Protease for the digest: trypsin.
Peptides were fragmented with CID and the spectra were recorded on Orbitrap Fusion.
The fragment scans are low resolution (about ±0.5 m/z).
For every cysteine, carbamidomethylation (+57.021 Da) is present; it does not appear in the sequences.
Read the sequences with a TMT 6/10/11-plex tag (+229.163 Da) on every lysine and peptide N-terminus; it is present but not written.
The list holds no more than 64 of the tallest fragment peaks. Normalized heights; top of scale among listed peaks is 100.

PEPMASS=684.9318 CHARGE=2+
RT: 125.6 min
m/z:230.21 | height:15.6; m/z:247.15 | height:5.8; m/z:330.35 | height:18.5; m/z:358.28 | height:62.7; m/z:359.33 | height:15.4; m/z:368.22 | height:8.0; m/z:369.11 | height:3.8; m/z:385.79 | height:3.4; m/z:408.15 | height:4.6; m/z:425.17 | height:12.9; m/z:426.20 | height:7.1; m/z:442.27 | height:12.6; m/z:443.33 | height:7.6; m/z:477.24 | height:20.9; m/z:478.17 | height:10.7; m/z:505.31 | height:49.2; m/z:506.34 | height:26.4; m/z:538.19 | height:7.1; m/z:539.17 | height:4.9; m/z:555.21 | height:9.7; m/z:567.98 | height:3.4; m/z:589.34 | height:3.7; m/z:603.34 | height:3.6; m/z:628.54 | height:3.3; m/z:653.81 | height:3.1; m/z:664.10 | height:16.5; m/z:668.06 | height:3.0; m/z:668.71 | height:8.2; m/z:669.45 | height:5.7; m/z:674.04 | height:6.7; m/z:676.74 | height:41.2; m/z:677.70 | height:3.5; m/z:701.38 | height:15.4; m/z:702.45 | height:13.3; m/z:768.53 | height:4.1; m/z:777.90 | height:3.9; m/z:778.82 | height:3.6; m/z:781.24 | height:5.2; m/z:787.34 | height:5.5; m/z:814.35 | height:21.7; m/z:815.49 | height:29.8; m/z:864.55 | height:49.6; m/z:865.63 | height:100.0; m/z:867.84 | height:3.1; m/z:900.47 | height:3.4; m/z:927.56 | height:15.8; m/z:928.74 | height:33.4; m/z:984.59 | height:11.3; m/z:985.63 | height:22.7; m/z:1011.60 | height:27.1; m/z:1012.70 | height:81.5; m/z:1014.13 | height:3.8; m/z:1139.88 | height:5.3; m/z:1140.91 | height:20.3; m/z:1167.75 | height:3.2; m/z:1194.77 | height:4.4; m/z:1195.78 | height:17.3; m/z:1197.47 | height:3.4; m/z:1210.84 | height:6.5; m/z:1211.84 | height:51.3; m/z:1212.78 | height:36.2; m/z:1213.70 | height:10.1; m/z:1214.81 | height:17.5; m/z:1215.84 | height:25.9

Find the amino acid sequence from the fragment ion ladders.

In neutral form, the 2+ precursor at m/z 684.9318 has a mass of 1367.849 Da.

Reading from the C-terminal end, the y series starts at water plus a proton (19.018):
y 442.27: +423.25 = a gap, not read here
y 555.21: +112.94 = L/I
y 864.55: +309.34 = a gap, not read here
y 1011.60: +147.05 = F
Last y ion to whole peptide (MH+): 357.26 = Q with the terminal +229.16

Starting from a proton (1.007), the b series reads from the N-terminus:
b1 358.28: +357.27 = Q with the terminal +229.16
b2 505.31: +147.03 = F
b4 701.38: +196.07 = a gap, perhaps P + V
b5 814.35: +112.97 = L/I
b6 927.56: +113.21 = L/I
b7 984.59: +57.03 = G
b9 1194.77: +210.18 = a gap, perhaps L/I + P
Delta (MH+ - H2O - last b): 156.08 = R

Sequence with mass gaps: QF<196.07>LLG<210.18>R. Each L may be isoleucine.

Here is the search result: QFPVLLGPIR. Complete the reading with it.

196.07 = PV (calculated 196.121)
210.18 = PI (calculated 210.137)
The peptide's calculated mass is 1367.849 Da.

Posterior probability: 0.99
Labelled peaks:
330.35,a1+
358.28,b1+
359.33,b1+ M+1
368.22,y3-NH3+
425.17,y4-NH3+
442.27,y4+
477.24,a2+
505.31,b2+
555.21,y5+
676.74,precursor-NH3++
701.38,b4+
814.35,b5+
864.55,y8+
927.56,b6+
984.59,b7+
1011.60,y9+
1194.77,b9+